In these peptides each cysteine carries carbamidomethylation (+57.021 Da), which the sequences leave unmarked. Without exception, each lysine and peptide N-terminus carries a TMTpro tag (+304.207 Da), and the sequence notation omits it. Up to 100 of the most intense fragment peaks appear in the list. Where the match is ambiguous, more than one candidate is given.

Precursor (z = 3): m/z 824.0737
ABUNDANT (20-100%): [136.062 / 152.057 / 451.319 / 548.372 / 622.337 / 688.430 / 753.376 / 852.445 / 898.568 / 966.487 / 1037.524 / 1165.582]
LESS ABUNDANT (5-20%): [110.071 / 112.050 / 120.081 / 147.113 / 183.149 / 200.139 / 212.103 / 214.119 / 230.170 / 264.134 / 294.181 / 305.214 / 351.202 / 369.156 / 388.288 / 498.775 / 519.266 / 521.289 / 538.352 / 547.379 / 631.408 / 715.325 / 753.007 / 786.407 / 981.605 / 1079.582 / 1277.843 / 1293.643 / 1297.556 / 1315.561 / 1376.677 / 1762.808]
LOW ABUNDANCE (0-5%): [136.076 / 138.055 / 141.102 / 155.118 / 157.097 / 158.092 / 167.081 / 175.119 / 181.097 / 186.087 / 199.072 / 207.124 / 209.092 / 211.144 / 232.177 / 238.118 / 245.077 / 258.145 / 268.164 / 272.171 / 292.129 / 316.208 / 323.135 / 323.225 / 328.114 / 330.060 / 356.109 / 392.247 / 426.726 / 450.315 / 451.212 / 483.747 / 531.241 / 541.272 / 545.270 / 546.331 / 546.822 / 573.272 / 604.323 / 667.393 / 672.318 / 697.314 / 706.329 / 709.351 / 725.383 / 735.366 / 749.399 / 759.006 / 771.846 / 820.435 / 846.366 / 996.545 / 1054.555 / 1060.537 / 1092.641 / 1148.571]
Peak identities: 158.092 = internal-NA-CO | 183.149 = internal-PL-CO | 186.087 = internal-NA | 211.144 = internal-PL | 214.119 = internal-VN | 268.164 = internal-PLG | 305.214 = tag ion | 316.208 = y3-H3PO4^2+ | 392.247 = b1 | 451.319 = y1 | 498.775 = y6^2+ | 521.289 = b2 | 548.372 = y2 | 604.323 = b3-H2O | 622.337 = b3 | 631.408 = y3-H3PO4 | 688.430 = y4-H3PO4 | 725.383 = a4 | 735.366 = b4-H2O | 753.376 = b4 | 786.407 = y4 | 852.445 = b5 | 898.568 = y6-H3PO4 | 966.487 = b6 | 996.545 = y6 | 1037.524 = b7 | 1079.582 = y7-H3PO4 | 1165.582 = b8 | 1293.643 = b9 | 1376.677 = b10-H3PO4
What it could be: {"SETMVNAQQT(+79.97)PLGT(+79.97)PK": "99%"}
PTMs: phosphorylation on T10 and phosphorylation on T14 | Molecular formula: C87[13C]14H172N22[15N]4O38P2S | Precursor error: +4.8 ppm | Bonds covered: 13 of 15 | Source protein: Paralemmin-1 (Palm, Q920Q0) | Position in protein: 132-147 | Protein's organism: Rattus norvegicus | Precursor neutral mass: 2469.199 Da | Residues whose order the peaks leave open: P11-L12, G13-T14

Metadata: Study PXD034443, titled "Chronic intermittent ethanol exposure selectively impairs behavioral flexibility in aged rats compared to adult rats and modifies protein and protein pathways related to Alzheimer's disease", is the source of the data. organism=Rattus norvegicus. Experimental condition: material: hippocampus; time: young adult (8 weeks old at start); extract: phosphopeptide enrichment; tmt mix: ethanol gavage and water gavage rats; fraction: 10. The protease used was trypsin. Acquisition was done on Q Exactive HF.